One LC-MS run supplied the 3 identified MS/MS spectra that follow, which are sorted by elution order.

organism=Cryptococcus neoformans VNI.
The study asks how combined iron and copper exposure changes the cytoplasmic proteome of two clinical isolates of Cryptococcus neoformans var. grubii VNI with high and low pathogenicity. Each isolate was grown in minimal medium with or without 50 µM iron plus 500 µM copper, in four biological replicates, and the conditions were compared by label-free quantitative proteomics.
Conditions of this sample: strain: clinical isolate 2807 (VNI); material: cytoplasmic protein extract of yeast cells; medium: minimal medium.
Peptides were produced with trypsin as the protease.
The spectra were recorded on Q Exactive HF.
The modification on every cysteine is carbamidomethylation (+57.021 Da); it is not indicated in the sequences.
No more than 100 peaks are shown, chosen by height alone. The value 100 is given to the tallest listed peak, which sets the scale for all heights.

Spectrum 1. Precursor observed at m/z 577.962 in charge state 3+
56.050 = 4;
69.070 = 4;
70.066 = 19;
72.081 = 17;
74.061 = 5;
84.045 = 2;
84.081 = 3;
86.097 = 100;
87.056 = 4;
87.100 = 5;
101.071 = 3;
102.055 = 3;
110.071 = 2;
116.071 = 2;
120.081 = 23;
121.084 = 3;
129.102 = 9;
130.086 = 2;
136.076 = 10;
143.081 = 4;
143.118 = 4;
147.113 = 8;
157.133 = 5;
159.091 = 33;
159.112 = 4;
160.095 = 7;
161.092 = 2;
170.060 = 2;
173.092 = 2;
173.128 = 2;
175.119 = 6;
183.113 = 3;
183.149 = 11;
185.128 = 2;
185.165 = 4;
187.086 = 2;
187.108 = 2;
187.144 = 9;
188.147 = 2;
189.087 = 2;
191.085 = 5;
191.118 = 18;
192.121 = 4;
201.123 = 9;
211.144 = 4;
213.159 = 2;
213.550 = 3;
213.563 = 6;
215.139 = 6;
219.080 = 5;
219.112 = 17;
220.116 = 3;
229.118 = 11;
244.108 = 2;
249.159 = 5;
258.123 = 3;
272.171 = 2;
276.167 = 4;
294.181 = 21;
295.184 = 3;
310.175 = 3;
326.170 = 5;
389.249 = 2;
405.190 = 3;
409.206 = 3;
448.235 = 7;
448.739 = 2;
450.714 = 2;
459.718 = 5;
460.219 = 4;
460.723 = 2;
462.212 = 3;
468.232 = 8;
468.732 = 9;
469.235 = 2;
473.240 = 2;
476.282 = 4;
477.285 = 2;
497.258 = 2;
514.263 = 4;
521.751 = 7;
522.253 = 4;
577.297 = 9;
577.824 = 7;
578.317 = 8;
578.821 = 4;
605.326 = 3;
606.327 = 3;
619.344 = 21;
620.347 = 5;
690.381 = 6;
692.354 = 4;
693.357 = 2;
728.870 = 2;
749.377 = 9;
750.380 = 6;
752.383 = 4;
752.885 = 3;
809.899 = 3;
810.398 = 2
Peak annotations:
70.066  imm(P)
74.061  y1^2
84.045  imm(E-18)
84.081  imm(K-17)
86.097  imm(L/I)
87.056  imm(N)
87.100  imm(L/I)+i
102.055  imm(E)
120.081  imm(F)
121.084  imm(F)+i
129.102  y1-18
130.086  y1-17
147.113  y1
183.149  internal PL-28
191.085  internal M(+15.99)A-28
201.123  a2
211.144  internal PL
219.080  internal M(+15.99)A
229.118  b2
294.181  y2
295.184  y2+i
310.175  y5^2
326.170  internal PLD
409.206  y3
448.235  b8^2
448.739  b8^2+i
473.240  internal PLDF
514.263  b4
521.751  b9^2
522.253  b9^2+i
619.344  y5
620.347  y5+i
690.381  y6
752.383  y13^2
752.885  y13^2+i
809.899  y14^2
810.398  y14^2+i
Peptide candidates:
- IDERPGLNM(+15.99)APLDFK [almost certain, 99%]
Modifications: oxidation on M9
Share of listed intensity explained: 52%
Bonds covered: 9 of 14
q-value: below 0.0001
Species: Cryptococcus neoformans

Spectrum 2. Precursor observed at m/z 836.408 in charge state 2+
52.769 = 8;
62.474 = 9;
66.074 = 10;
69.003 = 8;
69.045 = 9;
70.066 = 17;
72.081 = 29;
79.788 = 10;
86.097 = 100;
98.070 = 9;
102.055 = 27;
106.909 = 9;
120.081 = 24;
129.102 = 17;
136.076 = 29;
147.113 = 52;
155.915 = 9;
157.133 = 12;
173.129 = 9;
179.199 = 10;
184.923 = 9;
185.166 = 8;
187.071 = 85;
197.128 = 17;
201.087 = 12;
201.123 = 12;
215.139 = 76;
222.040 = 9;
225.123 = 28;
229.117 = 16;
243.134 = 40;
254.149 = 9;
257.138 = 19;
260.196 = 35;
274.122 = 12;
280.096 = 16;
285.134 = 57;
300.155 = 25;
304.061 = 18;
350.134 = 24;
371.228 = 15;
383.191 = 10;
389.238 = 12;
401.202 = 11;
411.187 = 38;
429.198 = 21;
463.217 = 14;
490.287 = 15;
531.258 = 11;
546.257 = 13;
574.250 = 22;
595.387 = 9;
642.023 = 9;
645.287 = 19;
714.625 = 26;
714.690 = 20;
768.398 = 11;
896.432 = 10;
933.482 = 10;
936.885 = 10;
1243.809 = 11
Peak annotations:
86.097  imm(L/I)
102.055  a1
129.102  y1-18
136.076  imm(Y)
147.113  y1
187.071  internal GE
215.139  a2
225.123  b2-18
243.134  b2
260.196  y2
300.155  b3
350.134  internal GEY
371.228  y3-18
389.238  y3
401.202  a4
411.187  b4-18
429.198  b4
463.217  internal LGEY
490.287  y4
574.250  b5-18
645.287  b6-18
896.432  y7
Peptide candidates:
- ELGEYALENYTEIK [almost certain, 99%]
Modifications: none
Share of listed intensity explained: 57%
Bonds covered: 8 of 13
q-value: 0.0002
Species: Cryptococcus neoformans

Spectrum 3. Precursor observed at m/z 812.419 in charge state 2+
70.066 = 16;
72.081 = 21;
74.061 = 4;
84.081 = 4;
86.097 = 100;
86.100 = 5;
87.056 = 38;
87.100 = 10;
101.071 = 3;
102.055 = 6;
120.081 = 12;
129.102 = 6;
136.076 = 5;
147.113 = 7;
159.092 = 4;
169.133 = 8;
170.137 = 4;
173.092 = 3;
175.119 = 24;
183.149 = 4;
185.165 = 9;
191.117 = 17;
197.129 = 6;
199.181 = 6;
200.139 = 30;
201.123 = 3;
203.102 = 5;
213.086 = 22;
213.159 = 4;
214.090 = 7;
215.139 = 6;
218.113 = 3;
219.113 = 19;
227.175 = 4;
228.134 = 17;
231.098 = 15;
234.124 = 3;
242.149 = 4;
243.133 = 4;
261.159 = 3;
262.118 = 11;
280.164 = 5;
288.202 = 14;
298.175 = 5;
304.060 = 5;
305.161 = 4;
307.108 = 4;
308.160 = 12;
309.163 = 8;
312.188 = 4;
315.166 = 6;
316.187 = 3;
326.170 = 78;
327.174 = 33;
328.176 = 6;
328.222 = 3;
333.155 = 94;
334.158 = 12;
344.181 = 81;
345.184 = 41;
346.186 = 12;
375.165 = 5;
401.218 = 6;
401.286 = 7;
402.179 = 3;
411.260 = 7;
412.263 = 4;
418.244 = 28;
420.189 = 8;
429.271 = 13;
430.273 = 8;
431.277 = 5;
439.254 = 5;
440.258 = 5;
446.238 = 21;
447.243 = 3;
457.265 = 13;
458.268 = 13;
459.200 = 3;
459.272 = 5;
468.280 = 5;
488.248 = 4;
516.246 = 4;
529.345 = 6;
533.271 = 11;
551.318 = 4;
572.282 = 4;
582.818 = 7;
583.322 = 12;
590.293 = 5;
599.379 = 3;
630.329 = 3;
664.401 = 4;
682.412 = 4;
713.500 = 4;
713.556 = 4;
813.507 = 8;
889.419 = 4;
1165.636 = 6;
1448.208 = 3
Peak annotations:
70.066  imm(P)
86.097  imm(L/I)
87.056  imm(N)
87.100  imm(L/I)+i
101.071  imm(Q)
120.081  imm(F)
136.076  imm(Y)
175.119  y1
191.117  a2
219.113  b2
288.202  y2
305.161  a3
315.166  internal NIS
333.155  b3
334.158  b3+i
375.165  internal PYN
401.286  y3
418.244  a4
446.238  b4
447.243  b4+i
516.246  b5-17
529.345  y4
533.271  b5
572.282  b6-18
590.293  b6
Peptide candidates:
- AFNISGPYNMQIIR [almost certain, 99%]
Modifications: none
Share of listed intensity explained: 40%
Bonds covered: 9 of 13
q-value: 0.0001
Species: Cryptococcus neoformans